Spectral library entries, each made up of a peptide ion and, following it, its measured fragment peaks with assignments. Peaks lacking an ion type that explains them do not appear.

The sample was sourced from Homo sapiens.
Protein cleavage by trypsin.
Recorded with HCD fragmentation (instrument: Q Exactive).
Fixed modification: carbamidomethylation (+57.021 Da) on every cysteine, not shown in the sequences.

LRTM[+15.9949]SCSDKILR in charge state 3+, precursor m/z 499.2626
477.9294 100.00 <precursor-CH4SO+++>
401.2863 10.74 <y3+>
529.3805 7.75 <y4+>
493.2588 7.72 <precursor-H2O+++>
175.1187 7.57 <y1+>
731.4398 6.73 <y6+>
644.4075 5.44 <y5+>
518.2689 5.29 <b4+>
288.2022 5.28 <y2+>
605.3057 4.64 <b5+>
265.1944 4.14 <y4++>
903.3959 3.73 <b8-CH4SO+>
253.1661 3.69 <b2-NH3+>
967.3950 3.46 <b8+>
133.0430 3.32 <C(cam) immonium>
366.2237 2.20 <y6++>
613.7938 2.17 <y10++>
322.7072 1.85 <y5++>
256.6812 1.71 <y4-NH3++>
270.1919 1.48 <b2+>
541.3077 1.46 <b5-CH4SO+>
581.7996 1.44 <y10-CH4SO++>
604.7900 1.40 <b10++>
How sure: almost certain